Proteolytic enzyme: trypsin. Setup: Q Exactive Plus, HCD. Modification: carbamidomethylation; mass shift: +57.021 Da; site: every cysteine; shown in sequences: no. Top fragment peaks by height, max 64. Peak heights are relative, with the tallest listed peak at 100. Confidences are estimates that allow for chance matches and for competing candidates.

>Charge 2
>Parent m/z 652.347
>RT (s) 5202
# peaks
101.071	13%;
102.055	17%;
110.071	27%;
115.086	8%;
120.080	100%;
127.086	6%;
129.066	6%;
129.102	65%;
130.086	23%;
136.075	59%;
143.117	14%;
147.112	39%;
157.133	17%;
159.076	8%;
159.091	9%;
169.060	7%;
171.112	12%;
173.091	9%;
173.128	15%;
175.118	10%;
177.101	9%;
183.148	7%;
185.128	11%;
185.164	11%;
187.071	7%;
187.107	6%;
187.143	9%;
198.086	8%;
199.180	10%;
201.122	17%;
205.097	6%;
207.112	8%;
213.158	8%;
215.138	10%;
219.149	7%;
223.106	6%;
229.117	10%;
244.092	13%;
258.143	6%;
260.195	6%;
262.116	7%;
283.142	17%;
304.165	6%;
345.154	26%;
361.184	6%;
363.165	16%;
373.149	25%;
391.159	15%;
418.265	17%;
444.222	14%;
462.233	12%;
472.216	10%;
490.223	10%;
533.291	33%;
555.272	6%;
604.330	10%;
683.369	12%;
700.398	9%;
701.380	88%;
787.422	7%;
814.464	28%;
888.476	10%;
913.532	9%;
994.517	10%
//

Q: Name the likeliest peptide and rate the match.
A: EGGFVIPAN[+0.9840]GTLK
Confidence in the match: confident, 99%
Close rivals: nothing close

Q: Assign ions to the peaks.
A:
- a1, 102.055
- imm. F, 120.080
- y1-H2O, 129.102
- y1-NH3, 130.086
- y1, 147.112
- a2, 159.076
- b2-H2O, 169.060
- internal GF-CO, 177.101
- internal VI-CO, 185.164
- b2, 187.071
- internal TL-CO, 187.143
- internal GF, 205.097
- internal VI, 213.158
- internal TL, 215.138
- b3, 244.092
- y2, 260.195
- internal GGF, 262.116
- internal GFV, 304.165
- internal GGFV, 361.184
- a4, 363.165
- b4-H2O, 373.149
- b4, 391.159
- y4, 418.265
- a5, 462.233
- b5-H2O, 472.216
- b5, 490.223
- y5, 533.291
- internal PAN[+0.9840]GTL, 555.272
- y6, 604.330
- y7-H2O, 683.369
- y7, 701.380
- y8, 814.464
- y9, 913.532

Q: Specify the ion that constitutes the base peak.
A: That peak, m/z 120.080, is imm. F: the immonium ion of phenylalanine.